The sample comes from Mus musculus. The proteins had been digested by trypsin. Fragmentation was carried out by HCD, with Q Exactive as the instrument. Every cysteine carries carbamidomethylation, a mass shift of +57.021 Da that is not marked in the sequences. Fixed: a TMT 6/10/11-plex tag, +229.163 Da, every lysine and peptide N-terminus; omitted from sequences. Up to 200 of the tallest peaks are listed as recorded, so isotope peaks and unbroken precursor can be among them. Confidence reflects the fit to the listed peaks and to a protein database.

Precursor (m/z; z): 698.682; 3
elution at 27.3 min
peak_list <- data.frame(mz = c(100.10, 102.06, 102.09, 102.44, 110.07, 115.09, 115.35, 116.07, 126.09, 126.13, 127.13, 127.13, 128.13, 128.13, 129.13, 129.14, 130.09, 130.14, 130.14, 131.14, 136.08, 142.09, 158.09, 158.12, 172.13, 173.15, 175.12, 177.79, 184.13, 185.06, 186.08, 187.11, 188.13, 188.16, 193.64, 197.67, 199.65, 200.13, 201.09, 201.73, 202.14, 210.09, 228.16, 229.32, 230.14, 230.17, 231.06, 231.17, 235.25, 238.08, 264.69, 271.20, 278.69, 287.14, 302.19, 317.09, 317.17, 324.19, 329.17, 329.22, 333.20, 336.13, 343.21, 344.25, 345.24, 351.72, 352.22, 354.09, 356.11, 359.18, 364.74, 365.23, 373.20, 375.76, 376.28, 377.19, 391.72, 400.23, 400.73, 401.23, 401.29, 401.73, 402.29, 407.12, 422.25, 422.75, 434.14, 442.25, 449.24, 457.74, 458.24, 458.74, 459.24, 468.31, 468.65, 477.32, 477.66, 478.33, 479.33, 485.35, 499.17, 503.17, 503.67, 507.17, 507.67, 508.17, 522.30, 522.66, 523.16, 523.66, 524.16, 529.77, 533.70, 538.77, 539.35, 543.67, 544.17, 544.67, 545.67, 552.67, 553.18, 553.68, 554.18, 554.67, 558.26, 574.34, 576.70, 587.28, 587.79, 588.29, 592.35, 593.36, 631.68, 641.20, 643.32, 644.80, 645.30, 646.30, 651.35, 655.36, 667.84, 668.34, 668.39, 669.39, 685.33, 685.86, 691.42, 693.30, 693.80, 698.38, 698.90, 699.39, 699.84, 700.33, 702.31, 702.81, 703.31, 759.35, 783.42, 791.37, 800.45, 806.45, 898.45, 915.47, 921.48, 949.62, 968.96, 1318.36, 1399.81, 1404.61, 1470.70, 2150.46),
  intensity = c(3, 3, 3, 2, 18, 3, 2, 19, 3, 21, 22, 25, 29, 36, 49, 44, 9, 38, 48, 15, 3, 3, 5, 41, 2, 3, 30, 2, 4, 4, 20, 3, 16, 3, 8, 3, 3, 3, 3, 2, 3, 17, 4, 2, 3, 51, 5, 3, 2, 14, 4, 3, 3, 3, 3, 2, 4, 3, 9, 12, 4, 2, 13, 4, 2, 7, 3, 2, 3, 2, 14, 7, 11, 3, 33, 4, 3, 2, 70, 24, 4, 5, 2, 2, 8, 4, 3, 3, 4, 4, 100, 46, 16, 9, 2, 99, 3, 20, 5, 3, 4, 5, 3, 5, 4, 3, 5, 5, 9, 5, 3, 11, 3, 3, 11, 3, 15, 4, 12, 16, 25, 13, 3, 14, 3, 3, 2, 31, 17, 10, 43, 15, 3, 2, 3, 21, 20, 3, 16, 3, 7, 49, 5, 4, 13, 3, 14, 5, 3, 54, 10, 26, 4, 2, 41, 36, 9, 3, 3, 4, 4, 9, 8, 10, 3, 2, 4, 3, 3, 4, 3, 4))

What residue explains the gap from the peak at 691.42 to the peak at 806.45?
The difference is 115.03, which corresponds to aspartate (D), residue mass 115.03.

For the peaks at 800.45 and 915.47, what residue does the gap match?
The spacing of 115.02 matches aspartate (D), whose residue mass is 115.03.

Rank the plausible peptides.
RVAEDDE(me)DDDVDTK
Assignment confidence: 90%
Competing matches: -

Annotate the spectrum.
Imm-E = 102.06, reporter = 126.13, reporter = 127.13, reporter = 127.13, reporter = 128.13, reporter = 128.13, reporter = 129.13, reporter = 129.14, reporter = 130.14, reporter = 130.14, reporter = 131.14, b1++ = 193.64, internal AE = 201.09, whole tag = 230.17, internal DD = 231.06, whole tag iso1 = 231.17, b3++ = 278.69, b4++ = 343.21, y1 = 376.28, b5-H2O++ = 391.72, b5++ = 400.73, b5++ iso1 = 401.23, b5++ iso2 = 401.73, b6-H2O++ = 449.24, b6++ = 458.24, b6++ iso1 = 458.74, b6++ iso2 = 459.24, b2-NH3 = 468.31, y2 = 477.32, y2 iso1 = 478.33, y2 iso2 = 479.33, b2 = 485.35, b7++ = 529.77, b3-NH3 = 539.35, y3-H2O = 574.34, b8++ = 587.28, b8++ iso1 = 587.79, b8++ iso2 = 588.29, y3 = 592.35, y3 iso1 = 593.36, b9++ = 644.80, b9++ iso1 = 645.30, b4-NH3 = 668.39, b4-NH3 iso1 = 669.39, y4 = 691.42, b10-H2O++ = 693.30, b10-H2O++ iso1 = 693.80, b10++ = 702.31, b10++ iso1 = 702.81, b10++ iso2 = 703.31, b5-NH3 = 783.42, b5 = 800.45, y5 = 806.45, b6-NH3 = 898.45, b6 = 915.47, y6 = 921.48

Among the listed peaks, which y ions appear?
y1, y2, y3, y4, y5 and y6.

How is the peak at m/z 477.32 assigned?
Peak at m/z 477.32, assigned y2: the last 2 residues (TK), charge 1+.

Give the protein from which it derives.
Prothymosin alpha (Ptma, P26350), residues 90 to 103 (not unique: other genes encoding it, 1).

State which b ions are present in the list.
b1, b2, b3, b4, b5, b6, b7, b8, b9 and b10.